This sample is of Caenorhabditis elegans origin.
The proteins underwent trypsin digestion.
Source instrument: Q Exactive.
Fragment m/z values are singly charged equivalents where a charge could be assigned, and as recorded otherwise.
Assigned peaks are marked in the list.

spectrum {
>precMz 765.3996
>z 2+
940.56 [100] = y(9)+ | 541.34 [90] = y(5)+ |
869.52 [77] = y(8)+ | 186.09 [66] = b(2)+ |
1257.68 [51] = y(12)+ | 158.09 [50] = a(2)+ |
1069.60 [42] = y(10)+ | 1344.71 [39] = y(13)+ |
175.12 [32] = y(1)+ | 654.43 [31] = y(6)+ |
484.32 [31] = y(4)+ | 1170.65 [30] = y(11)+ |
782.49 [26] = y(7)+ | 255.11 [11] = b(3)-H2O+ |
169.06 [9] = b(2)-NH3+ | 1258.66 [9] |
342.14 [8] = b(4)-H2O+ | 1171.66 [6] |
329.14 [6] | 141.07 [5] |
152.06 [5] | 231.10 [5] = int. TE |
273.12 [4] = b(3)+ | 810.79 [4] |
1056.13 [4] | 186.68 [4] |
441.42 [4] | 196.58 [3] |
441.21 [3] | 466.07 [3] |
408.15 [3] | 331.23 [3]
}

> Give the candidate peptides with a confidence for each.
NASSTEASQLGPLVR, high, 99%

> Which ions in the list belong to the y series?
y1, y4, y5, y6, y7, y8, y9, y10, y11, y12 and y13.